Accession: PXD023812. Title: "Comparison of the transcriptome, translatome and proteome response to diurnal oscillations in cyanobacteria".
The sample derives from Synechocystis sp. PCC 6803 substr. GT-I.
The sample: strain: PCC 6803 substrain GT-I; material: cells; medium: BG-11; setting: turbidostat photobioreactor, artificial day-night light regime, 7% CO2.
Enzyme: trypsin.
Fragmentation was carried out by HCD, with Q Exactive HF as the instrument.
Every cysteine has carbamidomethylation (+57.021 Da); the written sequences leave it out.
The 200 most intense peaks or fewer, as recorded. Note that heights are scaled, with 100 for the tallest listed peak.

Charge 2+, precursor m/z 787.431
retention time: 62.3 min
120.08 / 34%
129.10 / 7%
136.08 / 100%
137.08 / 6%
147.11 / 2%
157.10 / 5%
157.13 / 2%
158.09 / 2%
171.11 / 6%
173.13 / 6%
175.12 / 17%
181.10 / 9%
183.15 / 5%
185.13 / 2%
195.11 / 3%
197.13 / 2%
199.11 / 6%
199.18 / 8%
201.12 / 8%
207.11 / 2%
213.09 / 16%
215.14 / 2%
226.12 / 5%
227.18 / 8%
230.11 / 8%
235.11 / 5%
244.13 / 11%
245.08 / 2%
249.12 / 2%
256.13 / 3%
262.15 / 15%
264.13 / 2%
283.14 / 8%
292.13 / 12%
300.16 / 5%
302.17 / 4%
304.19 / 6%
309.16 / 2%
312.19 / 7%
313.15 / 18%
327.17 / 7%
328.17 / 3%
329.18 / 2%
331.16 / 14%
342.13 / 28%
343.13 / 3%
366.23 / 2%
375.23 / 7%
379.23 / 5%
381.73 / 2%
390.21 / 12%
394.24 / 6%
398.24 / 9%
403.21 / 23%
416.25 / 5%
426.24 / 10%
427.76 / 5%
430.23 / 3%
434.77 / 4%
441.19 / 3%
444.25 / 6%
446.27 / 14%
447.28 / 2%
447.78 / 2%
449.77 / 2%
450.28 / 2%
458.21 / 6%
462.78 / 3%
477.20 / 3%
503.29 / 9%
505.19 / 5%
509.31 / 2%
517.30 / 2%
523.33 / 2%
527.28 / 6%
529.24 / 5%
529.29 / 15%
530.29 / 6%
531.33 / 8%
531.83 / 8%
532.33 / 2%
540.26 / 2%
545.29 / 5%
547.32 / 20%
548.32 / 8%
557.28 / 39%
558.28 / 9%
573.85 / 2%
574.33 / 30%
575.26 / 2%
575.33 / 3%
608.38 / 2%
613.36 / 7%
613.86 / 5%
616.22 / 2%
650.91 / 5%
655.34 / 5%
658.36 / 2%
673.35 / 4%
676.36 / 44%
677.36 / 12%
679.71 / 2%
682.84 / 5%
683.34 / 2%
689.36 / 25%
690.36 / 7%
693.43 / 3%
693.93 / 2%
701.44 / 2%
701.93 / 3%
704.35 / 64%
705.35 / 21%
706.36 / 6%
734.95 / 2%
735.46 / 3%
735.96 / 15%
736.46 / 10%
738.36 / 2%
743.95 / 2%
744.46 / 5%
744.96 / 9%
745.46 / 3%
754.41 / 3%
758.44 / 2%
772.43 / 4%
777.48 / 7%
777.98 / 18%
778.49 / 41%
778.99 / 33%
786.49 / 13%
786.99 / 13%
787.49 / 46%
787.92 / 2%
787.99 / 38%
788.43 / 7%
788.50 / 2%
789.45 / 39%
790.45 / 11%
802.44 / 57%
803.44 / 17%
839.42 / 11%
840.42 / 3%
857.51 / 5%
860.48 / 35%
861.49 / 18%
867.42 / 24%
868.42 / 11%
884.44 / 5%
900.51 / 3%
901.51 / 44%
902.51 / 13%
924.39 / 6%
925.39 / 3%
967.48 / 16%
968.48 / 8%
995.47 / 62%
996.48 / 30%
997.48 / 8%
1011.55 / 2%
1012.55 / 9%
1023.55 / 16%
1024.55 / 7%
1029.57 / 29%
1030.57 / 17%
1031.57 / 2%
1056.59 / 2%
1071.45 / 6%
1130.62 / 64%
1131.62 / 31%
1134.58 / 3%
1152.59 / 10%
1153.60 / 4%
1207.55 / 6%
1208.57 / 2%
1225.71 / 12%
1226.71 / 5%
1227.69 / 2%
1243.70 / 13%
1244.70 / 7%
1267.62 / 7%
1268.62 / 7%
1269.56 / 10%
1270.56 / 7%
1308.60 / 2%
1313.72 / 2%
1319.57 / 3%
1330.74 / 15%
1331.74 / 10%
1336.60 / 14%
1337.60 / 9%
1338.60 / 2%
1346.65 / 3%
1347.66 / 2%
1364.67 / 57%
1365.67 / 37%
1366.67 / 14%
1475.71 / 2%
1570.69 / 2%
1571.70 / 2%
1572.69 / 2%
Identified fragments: 175.12 -> y(1), 262.15 -> y(2), 390.21 -> y(3), 503.29 -> y(4), 574.33 -> y(5), 689.36 -> y(6), 802.44 -> y(7), 901.51 -> y(8), 1029.57 -> y(9), 1130.62 -> y(10), 1243.70 -> y(11), 1330.74 -> y(12), 244.13 -> b(3), 331.16 -> b(4), 444.25 -> b(5), 545.29 -> b(6), 673.35 -> b(7), 772.43 -> b(8), 158.09 -> y(1)-NH3, 1011.55 -> y(9)-H2O, 1012.55 -> y(9)-NH3, 226.12 -> b(3)-H2O, 313.15 -> b(4)-H2O, 426.24 -> b(5)-H2O, 527.28 -> b(6)-H2O, 655.34 -> b(7)-H2O, 754.41 -> b(8)-H2O, 416.25 -> a(5), 517.30 -> a(6), 300.16 -> int(LDA), 302.17 -> int(SLT), 329.18 -> int(TQV), 430.23 -> int(SLTQ), 575.33 -> y(5) isotope, 690.36 -> y(6) isotope, 803.44 -> y(7) isotope, 902.51 -> y(8) isotope, 1030.57 -> y(9) isotope, 1031.57 -> y(9) 2nd isotope, 1131.62 -> y(10) isotope, 1244.70 -> y(11) isotope, 1331.74 -> y(12) isotope
Peptide call: SGVSLTQVLDALQSR (99%)
PTMs: none
Monoisotopic mass: 1572.8471 Da
Matched intensity: 26%
Bonds covered: 12 of 14
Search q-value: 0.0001
Source protein: Cation or drug efflux system protein (sll0142, P74461)
Protein's organism: Synechocystis sp.